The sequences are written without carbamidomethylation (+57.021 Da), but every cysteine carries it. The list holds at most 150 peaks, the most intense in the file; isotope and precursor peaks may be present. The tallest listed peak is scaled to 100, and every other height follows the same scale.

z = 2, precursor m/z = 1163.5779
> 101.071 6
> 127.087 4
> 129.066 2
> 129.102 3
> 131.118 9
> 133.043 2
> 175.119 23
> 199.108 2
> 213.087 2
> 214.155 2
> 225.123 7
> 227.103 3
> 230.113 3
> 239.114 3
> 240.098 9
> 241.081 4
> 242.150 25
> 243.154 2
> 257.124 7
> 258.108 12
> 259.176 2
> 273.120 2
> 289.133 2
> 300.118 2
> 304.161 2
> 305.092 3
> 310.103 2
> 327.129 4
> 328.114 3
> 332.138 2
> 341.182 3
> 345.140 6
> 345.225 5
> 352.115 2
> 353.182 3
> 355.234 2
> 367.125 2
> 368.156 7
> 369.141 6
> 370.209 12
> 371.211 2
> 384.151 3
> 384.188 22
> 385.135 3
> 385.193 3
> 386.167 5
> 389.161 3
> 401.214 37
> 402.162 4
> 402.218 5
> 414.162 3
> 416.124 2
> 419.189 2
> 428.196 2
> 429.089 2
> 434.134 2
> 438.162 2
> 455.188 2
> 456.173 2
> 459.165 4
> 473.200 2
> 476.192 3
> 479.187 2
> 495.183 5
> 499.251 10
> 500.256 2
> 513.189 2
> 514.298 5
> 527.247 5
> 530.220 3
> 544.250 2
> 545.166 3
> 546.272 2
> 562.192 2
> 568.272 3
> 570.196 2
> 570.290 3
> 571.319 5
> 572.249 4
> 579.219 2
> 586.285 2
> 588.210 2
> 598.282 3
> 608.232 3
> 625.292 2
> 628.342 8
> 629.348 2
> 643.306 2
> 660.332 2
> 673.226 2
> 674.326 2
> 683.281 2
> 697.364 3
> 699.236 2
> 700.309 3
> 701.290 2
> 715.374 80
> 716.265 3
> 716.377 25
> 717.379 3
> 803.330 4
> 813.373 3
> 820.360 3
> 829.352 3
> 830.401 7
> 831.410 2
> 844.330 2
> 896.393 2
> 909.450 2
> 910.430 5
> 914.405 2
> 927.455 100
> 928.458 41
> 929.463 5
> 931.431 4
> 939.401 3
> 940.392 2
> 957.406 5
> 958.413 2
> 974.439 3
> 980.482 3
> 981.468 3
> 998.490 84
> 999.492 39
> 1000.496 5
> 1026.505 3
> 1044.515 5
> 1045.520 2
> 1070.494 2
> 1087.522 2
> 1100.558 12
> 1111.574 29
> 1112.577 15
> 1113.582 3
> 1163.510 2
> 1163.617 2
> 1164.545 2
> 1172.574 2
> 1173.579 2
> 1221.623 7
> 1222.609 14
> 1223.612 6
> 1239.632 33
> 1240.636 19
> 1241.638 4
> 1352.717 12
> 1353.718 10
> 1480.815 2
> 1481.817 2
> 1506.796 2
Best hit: IQQESGCK[Carbamyl]IQIAPDSGGLPER (99%)
Chemical formula: C96H160N30O35S
Monoisotopic mass: 2325.1383 Da
Mass error: +1.3 ppm
Explained intensity: 82%
Bonds covered: 19 of 20
Protein: Far upstream element-binding protein 1 (FUBP1, Q96AE4)
Residues: 126-146
Precursor neutral mass: 2325.141 Da
Peak assignments:
101.071: immonium Q
133.043: immonium C(cam)
175.119: y1
199.108: internal PE-CO
213.087: internal PD
214.155: a2
225.123: b2-NH3
227.103: internal PE
230.113: internal QE-CO
240.098: internal QE-H2O
242.150: b2
243.154: b2 isotope
257.124: internal QQ
258.108: internal QE
300.118: internal PDS
304.161: y2
305.092: internal SGC
327.129: internal QES-H2O
332.138: internal CK[Carbamyl]
345.140: internal QES
353.182: b3-NH3
355.234: internal IQI
368.156: internal QQE-H2O
370.209: b3
371.211: b3 isotope
384.188: y3-NH3
385.193: y3-NH3 isotope
386.167: internal QQE
389.161: internal GCK[Carbamyl]
401.214: y3
402.162: internal QESG
402.218: y3 isotope
414.162: internal PDSGG
434.134: internal ESGC
473.200: internal QQES
476.192: internal SGCK[Carbamyl]
499.251: b4
500.256: b4 isotope
514.298: y4
527.247: internal PDSGGL
568.272: b5-H2O
571.319: y5
586.285: b5
625.292: b6-H2O
628.342: y6
629.348: y6 isotope
643.306: b6
697.364: y7-H2O
715.374: y7
716.377: y7 isotope
717.379: y7 2nd isotope
803.330: b7
813.373: y8-NH3
830.401: y8
831.410: y8 isotope
909.450: y9-H2O
910.430: y9-NH3
927.455: y9
928.458: y9 isotope
929.463: y9 2nd isotope
957.406: b8-NH3
958.413: b8-NH3 isotope
974.439: b8
980.482: y10-H2O
981.468: y10-NH3
998.490: y10
999.492: y10 isotope
1000.496: y10 2nd isotope
1070.494: b9-NH3
1087.522: b9
1111.574: y11
1112.577: y11 isotope
1113.582: y11 2nd isotope
1221.623: y12-H2O
1222.609: y12-NH3
1223.612: y12-NH3 isotope
1239.632: y12
1240.636: y12 isotope
1241.638: y12 2nd isotope
1352.717: y13
1353.718: y13 isotope
1506.796: y14-NH3

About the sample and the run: Source species: Homo sapiens. Experimental condition: clinical group: histologically normal; time: adult; material: CD4+ T cells; extract: SDS-PAGE gel protein fractionation; method: gel fractionation, LTQ Orbitrap Velos; fraction: 31. Digest: trypsin. The spectra were recorded with HCD fragmentation.